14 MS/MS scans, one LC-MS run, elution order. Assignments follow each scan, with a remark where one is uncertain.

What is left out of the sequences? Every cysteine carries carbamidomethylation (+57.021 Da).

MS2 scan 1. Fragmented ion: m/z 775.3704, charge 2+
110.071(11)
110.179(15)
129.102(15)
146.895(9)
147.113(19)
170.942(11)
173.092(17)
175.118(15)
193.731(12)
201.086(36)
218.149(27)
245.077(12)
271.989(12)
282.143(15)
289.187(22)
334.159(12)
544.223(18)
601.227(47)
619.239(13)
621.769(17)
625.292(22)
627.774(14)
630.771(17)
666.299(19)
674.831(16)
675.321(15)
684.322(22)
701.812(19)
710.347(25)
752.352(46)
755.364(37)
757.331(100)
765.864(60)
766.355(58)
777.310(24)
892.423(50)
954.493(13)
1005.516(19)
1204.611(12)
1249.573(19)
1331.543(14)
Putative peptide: EAVDEIHAEHEAAK as its M+1 isotope (0.99)
Annotation: 147.113 = y1, 218.149 = y2, 289.187 = y3, 684.322 = y6, 755.364 = y7, 892.423 = y8, 1005.516 = y9, 1249.573 = y11, 625.292 = y11++, 674.831 = y12++, 710.347 = y13++, 201.086 = b2, 544.223 = b5, 630.771 = b11++, 666.299 = b12++, 701.812 = b13++, 129.102 = y1-H2O, 282.143 = b3-H2O, 621.769 = b11-H2O++, 173.092 = a2, 765.864 = parent-H2O++, 766.355 = parent-NH3++, 245.077 = int DE, 110.071 = Imm-H

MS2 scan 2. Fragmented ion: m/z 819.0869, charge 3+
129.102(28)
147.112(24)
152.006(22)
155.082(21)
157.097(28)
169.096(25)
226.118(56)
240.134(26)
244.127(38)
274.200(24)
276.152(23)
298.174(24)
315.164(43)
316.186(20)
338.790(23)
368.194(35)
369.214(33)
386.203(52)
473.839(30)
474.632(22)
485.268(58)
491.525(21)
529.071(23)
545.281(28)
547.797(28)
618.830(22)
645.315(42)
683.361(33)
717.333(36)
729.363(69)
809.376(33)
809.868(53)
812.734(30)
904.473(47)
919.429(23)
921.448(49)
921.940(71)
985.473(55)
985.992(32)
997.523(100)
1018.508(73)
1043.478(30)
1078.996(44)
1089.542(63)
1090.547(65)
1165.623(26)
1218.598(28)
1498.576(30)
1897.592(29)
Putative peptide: ATAAAVKPSAEPAAEANGSAEGKVEK as its M+1 isotope (0.99)
Annotation: 147.112 = y1, 276.152 = y2, 904.473 = y9, 1018.508 = y10, 1089.542 = y11, 545.281 = y11++, 1218.598 = y12, 645.315 = y13++, 729.363 = y15++, 921.448 = y19++, 244.127 = b3, 315.164 = b4, 386.203 = b5, 485.268 = b6, 997.523 = b11, 547.797 = b12++, 1165.623 = b13, 618.830 = b14++, 683.361 = b15++, 129.102 = y1-H2O, 155.082 = b2-H2O, 226.118 = b3-H2O, 368.194 = b5-H2O, 812.734 = parent-H2O+++, 169.096 = int PA, 240.134 = int PAA, 1090.547 = y11 13C

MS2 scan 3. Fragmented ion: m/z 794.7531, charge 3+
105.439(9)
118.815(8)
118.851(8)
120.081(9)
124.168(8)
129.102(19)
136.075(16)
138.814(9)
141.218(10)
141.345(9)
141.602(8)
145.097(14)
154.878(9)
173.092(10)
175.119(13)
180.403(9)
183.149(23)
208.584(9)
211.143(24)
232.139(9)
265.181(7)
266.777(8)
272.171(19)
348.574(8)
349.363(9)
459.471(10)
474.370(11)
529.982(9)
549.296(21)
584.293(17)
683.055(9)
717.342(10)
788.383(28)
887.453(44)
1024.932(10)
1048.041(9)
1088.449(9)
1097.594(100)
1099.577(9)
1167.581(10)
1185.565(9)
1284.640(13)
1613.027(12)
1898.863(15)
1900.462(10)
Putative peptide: VKQEQQQSAASVPIVASTQEPR as its M+1 isotope (0.90)
Annotation: 175.119 = y1, 272.171 = y2, 717.342 = y6, 788.383 = y7, 887.453 = y8, 1097.594 = y10, 549.296 = y10++, 1185.565 = b11, 1284.640 = b12, 211.143 = b2-NH3, 1167.581 = b11-H2O, 584.293 = b11-H2O++

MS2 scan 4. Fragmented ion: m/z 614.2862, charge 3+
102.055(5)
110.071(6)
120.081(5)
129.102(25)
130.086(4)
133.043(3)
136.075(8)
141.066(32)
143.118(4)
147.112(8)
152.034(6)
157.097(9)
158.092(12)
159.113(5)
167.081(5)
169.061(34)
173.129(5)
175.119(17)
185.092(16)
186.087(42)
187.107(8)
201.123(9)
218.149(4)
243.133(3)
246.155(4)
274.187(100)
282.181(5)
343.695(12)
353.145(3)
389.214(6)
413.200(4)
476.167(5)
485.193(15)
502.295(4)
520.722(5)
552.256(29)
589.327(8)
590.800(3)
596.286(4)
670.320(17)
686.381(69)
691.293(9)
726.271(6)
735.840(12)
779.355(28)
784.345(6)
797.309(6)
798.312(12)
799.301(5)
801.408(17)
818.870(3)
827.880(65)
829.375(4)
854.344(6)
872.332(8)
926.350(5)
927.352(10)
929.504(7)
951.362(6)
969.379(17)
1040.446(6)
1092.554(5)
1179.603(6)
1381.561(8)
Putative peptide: ANPSMCSYKDPSLDVR as its M+1 isotope (0.99)
Annotation: 175.119 = y1, 274.187 = y2, 389.214 = y3, 502.295 = y4, 589.327 = y5, 686.381 = y6, 343.695 = y6++, 801.408 = y7, 929.504 = y8, 1179.603 = y10, 670.320 = y11++, 735.840 = y12++, 779.355 = y13++, 827.880 = y14++, 552.256 = y14+++, 186.087 = b2, 818.870 = y14-H2O++, 169.061 = b2-NH3, 353.145 = b4-NH3, 158.092 = a2, 157.097 = int PS-CO, 167.081 = int PS-H2O, 173.129 = int SL-CO, 185.092 = int PS, 201.123 = int SL, 413.200 = int DPSL, 133.043 = Imm-C(cam), 136.075 = Imm-Y

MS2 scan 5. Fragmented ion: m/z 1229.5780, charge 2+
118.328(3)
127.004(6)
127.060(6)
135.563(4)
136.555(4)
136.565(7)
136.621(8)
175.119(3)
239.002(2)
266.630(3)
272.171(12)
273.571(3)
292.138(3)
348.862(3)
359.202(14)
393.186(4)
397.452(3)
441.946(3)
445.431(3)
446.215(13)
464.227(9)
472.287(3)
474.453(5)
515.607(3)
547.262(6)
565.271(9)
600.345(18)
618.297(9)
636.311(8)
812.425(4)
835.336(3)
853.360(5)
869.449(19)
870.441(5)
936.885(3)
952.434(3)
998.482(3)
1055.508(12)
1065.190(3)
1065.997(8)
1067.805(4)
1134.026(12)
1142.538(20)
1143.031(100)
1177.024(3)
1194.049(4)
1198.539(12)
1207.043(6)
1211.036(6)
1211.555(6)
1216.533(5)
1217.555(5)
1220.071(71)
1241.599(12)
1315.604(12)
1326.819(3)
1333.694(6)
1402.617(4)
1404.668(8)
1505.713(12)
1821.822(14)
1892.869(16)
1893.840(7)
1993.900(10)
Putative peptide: ATPGHTAGCVTYVSGEGPDQISPR as its M+1 isotope (0.99)
Annotation: 175.119 = y1, 272.171 = y2, 359.202 = y3, 472.287 = y4, 600.345 = y5, 812.425 = y7, 869.449 = y8, 998.482 = y9, 1055.508 = y10, 1142.538 = y11, 1241.599 = y12, 1404.668 = y13, 1505.713 = y14, 1821.822 = y17, 1892.869 = y18, 1993.900 = y19, 1065.997 = y20++, 1143.031 = y22++, 464.227 = b5, 565.271 = b6, 636.311 = b7, 853.360 = b9, 952.434 = b10, 1216.533 = b12, 1315.604 = b13, 1402.617 = b14, 1134.026 = y22-H2O++, 446.215 = b5-H2O, 547.262 = b6-H2O, 618.297 = b7-H2O, 835.336 = b9-H2O, 1198.539 = b12-H2O, 1220.071 = parent-H2O++, 292.138 = int PGH, 393.186 = int TPGH

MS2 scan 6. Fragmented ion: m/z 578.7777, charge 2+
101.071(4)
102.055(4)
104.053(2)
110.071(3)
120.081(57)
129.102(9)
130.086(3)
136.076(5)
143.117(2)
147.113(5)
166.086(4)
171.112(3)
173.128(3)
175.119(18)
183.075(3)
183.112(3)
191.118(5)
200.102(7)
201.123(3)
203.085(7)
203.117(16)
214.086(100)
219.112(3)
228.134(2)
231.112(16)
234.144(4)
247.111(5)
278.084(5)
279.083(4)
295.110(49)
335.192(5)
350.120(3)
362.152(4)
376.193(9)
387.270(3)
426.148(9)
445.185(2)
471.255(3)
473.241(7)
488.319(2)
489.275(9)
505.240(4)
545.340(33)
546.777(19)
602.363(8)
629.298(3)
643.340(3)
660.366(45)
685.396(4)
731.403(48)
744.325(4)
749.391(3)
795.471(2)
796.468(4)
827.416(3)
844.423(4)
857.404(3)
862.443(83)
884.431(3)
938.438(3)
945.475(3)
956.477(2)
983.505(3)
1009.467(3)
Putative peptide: FM[+15.9949]MAN[+0.9840]GTLVR (0.99)
Annotation: 175.119 = y1, 387.270 = y3, 488.319 = y4, 545.340 = y5, 660.366 = y6, 731.403 = y7, 862.443 = y8, 505.240 = y9++, 295.110 = b2, 426.148 = b3, 643.340 = y6-NH3, 945.475 = y9-CH4SO, 473.241 = y9-CH4SO++, 231.112 = b2-CH4SO, 362.152 = b3-CH4SO, 546.777 = parent-CH4SO++, 203.085 = int MA, 279.083 = int M[+15.9949]M, 350.120 = int M[+15.9949]MA, 104.053 = Imm-M, 120.081 = Imm-F

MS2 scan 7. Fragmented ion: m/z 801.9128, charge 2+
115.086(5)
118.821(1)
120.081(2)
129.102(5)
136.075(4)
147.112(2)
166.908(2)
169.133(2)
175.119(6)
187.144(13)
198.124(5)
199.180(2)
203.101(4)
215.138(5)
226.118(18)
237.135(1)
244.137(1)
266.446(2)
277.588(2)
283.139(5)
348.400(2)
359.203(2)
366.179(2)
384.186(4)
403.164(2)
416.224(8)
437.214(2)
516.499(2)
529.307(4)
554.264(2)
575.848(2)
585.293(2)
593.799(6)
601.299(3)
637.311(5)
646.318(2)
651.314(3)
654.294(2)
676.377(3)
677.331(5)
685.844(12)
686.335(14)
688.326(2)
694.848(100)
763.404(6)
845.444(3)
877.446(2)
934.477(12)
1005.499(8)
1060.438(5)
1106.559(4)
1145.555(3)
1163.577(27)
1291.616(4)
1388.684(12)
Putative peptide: TLPQGTAGNSFLGRPS (0.99)
Annotation: 203.101 = y2, 359.203 = y3, 416.224 = y4, 529.307 = y5, 676.377 = y6, 763.404 = y7, 877.446 = y8, 934.477 = y9, 1005.499 = y10, 1106.559 = y11, 1163.577 = y12, 1291.616 = y13, 646.318 = y13++, 1388.684 = y14, 694.848 = y14++, 215.138 = b2, 1145.555 = y12-H2O, 637.311 = y13-H2O++, 685.844 = y14-H2O++, 686.335 = y14-NH3++, 187.144 = a2, 198.124 = int PQ-CO, 226.118 = int PQ, 283.139 = int PQG, 384.186 = int PQGT, 120.081 = Imm-F

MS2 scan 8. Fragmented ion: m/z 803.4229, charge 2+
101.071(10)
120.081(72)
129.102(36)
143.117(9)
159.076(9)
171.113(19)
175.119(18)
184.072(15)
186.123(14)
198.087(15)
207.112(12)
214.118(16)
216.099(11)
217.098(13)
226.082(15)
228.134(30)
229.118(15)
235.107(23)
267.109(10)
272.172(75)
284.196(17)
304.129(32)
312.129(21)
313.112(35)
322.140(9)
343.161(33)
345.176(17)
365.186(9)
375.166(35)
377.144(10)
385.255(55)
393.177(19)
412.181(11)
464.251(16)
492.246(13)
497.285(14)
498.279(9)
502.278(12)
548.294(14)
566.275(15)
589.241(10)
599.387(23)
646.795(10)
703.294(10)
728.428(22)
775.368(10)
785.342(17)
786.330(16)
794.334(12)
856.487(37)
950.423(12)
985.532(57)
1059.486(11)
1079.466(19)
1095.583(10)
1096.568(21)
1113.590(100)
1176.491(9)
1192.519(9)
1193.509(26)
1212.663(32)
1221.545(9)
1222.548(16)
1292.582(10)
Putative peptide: FSSAVQEQETILPR as its M+1 isotope (0.99)
Annotation: 175.119 = y1, 272.172 = y2, 385.255 = y3, 599.387 = y5, 728.428 = y6, 856.487 = y7, 985.532 = y8, 1113.590 = y9, 1212.663 = y10, 235.107 = b2, 322.140 = b3, 393.177 = b4, 492.246 = b5, 1095.583 = y9-H2O, 1096.568 = y9-NH3, 548.294 = y9-H2O++, 217.098 = b2-H2O, 304.129 = b3-H2O, 375.166 = b4-H2O, 207.112 = a2, 464.251 = a5, 143.117 = int AV-CO, 159.076 = int SA, 171.113 = int AV, 228.134 = int VQ, 345.176 = int SSAV, 101.071 = Imm-Q, 120.081 = Imm-F

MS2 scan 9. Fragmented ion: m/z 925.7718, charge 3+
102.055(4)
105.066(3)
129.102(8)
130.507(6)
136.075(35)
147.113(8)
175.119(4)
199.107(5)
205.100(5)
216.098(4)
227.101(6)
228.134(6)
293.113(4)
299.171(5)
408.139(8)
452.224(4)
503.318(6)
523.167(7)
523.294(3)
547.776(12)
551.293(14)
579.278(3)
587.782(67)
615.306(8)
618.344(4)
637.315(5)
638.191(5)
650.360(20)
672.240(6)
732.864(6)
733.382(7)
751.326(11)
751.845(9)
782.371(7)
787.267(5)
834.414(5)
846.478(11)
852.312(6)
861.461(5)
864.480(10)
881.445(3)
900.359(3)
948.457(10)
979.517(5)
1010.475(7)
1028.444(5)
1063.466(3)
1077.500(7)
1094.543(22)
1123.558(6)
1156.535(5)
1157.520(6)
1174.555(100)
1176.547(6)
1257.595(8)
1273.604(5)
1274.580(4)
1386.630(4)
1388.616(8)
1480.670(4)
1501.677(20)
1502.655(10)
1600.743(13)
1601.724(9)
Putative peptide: LNSHVVTIDDYEDVPENSEDDLKK as its M+1 isotope (0.99)
Annotation: 147.113 = y1, 503.318 = y4, 618.344 = y5, 834.414 = y7, 948.457 = y8, 1077.500 = y9, 1174.555 = y10, 587.782 = y10++, 637.315 = y11++, 228.134 = b2, 452.224 = b4, 551.293 = b5, 650.360 = b6, 979.517 = b9, 1094.543 = b10, 547.776 = b10++, 1501.677 = b13, 1600.743 = b14, 129.102 = y1-H2O, 1156.535 = y10-H2O, 1157.520 = y10-NH3, 846.478 = b8-H2O, 523.294 = a5, 199.107 = int PE-CO, 227.101 = int PE, 293.113 = int YE, 408.139 = int DYE, 523.167 = int DDYE, 102.055 = Imm-E, 136.075 = Imm-Y

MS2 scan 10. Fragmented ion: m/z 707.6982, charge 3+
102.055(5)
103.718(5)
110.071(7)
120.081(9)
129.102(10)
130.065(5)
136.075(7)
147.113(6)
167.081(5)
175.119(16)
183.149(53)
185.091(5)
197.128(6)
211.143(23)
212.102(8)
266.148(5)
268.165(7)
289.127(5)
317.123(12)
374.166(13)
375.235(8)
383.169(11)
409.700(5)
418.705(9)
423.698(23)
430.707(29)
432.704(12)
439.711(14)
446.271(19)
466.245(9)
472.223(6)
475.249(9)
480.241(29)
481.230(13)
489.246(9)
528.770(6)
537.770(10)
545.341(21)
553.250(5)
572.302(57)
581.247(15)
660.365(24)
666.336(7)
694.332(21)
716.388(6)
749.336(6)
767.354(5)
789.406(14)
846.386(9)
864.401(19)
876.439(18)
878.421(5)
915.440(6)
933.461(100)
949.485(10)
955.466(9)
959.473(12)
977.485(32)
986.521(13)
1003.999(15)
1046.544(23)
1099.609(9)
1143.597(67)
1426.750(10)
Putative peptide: IPNMTHPSVPIGSEDVATVR as its M+1 isotope (0.99)
Annotation: 175.119 = y1, 375.235 = y3, 446.271 = y4, 545.341 = y5, 660.365 = y6, 789.406 = y7, 876.439 = y8, 933.461 = y9, 1046.544 = y10, 1143.597 = y11, 572.302 = y11++, 1426.750 = y14, 955.466 = y18++, 1003.999 = y19++, 211.143 = b2, 694.332 = b6, 878.421 = b8, 439.711 = b8++, 977.485 = b9, 489.246 = b9++, 537.770 = b10++, 666.336 = b13++, 430.707 = b8-H2O++, 959.473 = b9-H2O, 480.241 = b9-H2O++, 528.770 = b10-H2O++, 183.149 = a2, 949.485 = a9, 167.081 = int PS-H2O, 185.091 = int PS, 197.128 = int VP, 212.102 = int PN, 268.165 = int PIG, 581.247 = int PNMTH, 102.055 = Imm-E, 110.071 = Imm-H

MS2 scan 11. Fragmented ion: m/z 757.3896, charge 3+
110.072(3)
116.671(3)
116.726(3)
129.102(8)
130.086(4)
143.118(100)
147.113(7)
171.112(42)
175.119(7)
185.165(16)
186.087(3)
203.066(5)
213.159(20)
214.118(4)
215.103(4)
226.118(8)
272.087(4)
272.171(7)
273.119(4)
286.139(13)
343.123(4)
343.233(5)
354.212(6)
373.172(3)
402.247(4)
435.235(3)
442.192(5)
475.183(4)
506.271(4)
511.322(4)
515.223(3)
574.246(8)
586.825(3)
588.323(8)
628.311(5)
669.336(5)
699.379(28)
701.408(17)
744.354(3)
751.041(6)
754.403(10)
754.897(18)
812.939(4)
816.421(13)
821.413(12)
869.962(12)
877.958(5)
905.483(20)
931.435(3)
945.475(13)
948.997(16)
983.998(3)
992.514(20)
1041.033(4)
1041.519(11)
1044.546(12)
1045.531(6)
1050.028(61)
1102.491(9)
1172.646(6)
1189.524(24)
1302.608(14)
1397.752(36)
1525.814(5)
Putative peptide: AVDSSANVQPQKVEDIWNLR as its M+1 isotope (0.99)
Annotation: 175.119 = y1, 402.247 = y3, 588.323 = y4, 701.408 = y5, 945.475 = y7, 1044.546 = y8, 1172.646 = y9, 586.825 = y9++, 1397.752 = y11, 699.379 = y11++, 1525.814 = y12, 812.939 = y13++, 869.962 = y14++, 905.483 = y15++, 948.997 = y16++, 992.514 = y17++, 1050.028 = y18++, 171.112 = b2, 286.139 = b3, 373.172 = b4, 744.354 = b8, 754.403 = y12-H2O++, 754.897 = y12-NH3++, 983.998 = y17-NH3++, 1041.519 = y18-NH3++, 442.192 = b5-H2O, 143.118 = a2, 186.087 = int AN, 203.066 = int DS, 214.118 = int NV, 215.103 = int VD, 226.118 = int QP, 273.119 = int SAN, 354.212 = int PQK

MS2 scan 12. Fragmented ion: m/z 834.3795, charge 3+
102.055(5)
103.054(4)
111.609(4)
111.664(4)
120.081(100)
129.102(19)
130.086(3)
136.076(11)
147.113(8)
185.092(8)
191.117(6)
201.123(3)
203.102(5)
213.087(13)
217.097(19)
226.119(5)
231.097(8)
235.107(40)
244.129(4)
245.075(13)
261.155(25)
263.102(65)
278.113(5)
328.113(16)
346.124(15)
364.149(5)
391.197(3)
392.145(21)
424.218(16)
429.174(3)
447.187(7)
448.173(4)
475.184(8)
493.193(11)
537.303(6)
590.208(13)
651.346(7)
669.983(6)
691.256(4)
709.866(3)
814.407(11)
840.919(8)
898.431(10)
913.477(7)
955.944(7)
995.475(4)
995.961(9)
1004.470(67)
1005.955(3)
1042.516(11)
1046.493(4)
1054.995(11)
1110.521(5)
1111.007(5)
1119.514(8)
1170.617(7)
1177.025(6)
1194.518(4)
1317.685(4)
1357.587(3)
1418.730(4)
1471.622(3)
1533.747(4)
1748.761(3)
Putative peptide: FDETPDDFDTFKEVYNLYNK as its M+1 isotope (0.99)
Annotation: 147.113 = y1, 261.155 = y2, 424.218 = y3, 537.303 = y4, 651.346 = y5, 814.407 = y6, 913.477 = y7, 1042.516 = y8, 1170.617 = y9, 1317.685 = y10, 1418.730 = y11, 709.866 = y11++, 1533.747 = y12, 840.919 = y13++, 898.431 = y14++, 955.944 = y15++, 1004.470 = y16++, 1054.995 = y17++, 1119.514 = y18++, 1177.025 = y19++, 263.102 = b2, 392.145 = b3, 493.193 = b4, 129.102 = y1-H2O, 130.086 = y1-NH3, 244.129 = y2-NH3, 995.961 = y16-NH3++, 1111.007 = y18-NH3++, 475.184 = b4-H2O, 235.107 = a2, 364.149 = a3, 185.092 = int PD-CO, 203.102 = int ET-CO, 213.087 = int PD, 231.097 = int ET, 245.075 = int DE, 278.113 = int YN, 328.113 = int PDD, 346.124 = int DET, 391.197 = int YNL, 590.208 = int PDDFD, 691.256 = int PDDFDT, 102.055 = Imm-E, 120.081 = Imm-F, 136.076 = Imm-Y

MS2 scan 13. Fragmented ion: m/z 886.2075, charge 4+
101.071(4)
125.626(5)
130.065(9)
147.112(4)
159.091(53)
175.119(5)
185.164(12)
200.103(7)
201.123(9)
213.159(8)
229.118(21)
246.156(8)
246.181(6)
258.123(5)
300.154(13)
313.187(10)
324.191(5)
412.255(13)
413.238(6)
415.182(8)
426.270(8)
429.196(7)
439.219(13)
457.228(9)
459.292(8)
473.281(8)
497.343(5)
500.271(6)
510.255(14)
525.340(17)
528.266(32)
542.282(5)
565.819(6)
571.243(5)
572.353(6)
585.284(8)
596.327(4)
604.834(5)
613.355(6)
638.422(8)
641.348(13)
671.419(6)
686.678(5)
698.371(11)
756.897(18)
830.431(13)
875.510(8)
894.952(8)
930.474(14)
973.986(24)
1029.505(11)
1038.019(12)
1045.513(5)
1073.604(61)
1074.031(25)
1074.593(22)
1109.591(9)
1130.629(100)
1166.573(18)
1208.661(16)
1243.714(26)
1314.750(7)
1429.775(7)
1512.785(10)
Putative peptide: LVGAAIIGQDGNVWAQSAEFPELKDNEIDNVVK as its M+2 isotope (0.99)
Annotation: 147.112 = y1, 246.181 = y2, 459.292 = y4, 1045.513 = y9, 1512.785 = y13, 756.897 = y13++, 830.431 = y14++, 894.952 = y15++, 973.986 = y17++, 1038.019 = y18++, 1166.573 = y20++, 213.159 = b2, 412.255 = b5, 525.340 = b6, 638.422 = b7, 1109.591 = b12, 1208.661 = b13, 1029.505 = y18-NH3++, 185.164 = a2, 497.343 = a6, 200.103 = int GAA, 313.187 = int NVV, 101.071 = Imm-Q, 159.091 = Imm-W

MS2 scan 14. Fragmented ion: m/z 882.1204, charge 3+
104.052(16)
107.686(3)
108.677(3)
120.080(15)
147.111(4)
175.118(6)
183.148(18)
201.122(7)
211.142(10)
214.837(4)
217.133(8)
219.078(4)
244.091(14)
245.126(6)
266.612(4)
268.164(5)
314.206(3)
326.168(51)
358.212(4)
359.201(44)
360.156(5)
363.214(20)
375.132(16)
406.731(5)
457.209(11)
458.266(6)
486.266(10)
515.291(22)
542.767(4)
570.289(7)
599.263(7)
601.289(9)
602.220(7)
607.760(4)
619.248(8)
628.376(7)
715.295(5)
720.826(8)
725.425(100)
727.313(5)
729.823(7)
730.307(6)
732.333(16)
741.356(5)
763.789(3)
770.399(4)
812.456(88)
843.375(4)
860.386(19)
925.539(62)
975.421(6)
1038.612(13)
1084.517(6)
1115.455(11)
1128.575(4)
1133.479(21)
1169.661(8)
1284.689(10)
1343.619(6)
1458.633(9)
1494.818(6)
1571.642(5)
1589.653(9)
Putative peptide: QDMPFLQDGTPIDM[+15.9949]ILSPLGVPSR as its M+1 isotope (0.75); alternatively QDMPFLQDGTP[+15.9949]IDMILSPLGVPSR as its M+1 isotope (0.15)
Annotation, taking the likeliest candidate: 175.118 = y1, 359.201 = y3, 458.266 = y4, 515.291 = y5, 628.376 = y6, 725.425 = y7, 363.214 = y7++, 812.456 = y8, 406.731 = y8++, 925.539 = y9, 1038.612 = y10, 244.091 = b2, 375.132 = b3, 619.248 = b5, 732.333 = b6, 860.386 = b7, 975.421 = b8, 1133.479 = b10, 1343.619 = b12, 1458.633 = b13, 245.126 = y2-NH3, 602.220 = b5-NH3, 715.295 = b6-NH3, 843.375 = b7-NH3, 1115.455 = b10-H2O, 183.148 = int PI-CO, 201.122 = int LS, 211.142 = int PI, 268.164 = int PLG, 314.206 = int ILS, 326.168 = int PID, 358.212 = int PFL, 486.266 = int PFLQ, 104.052 = Imm-M, 120.080 = Imm-F

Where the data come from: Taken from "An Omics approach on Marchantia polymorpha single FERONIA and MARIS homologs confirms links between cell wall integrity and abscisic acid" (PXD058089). The specimen is from Marchantia polymorpha. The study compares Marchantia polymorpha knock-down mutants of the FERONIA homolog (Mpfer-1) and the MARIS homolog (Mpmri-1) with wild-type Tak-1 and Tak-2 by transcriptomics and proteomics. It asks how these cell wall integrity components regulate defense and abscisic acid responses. Sample conditions: run type: fraction series; material: thallus with rhizoids; pooled conditions: Tak-1, Tak-2, Mpfer-1, Mpmri-1; extract: strong cation exchange fractionation; fraction: SCX fraction 7. The protein sample was treated with trypsin for digestion. Acquisition details: instrument Q Exactive Plus, fragmentation HCD.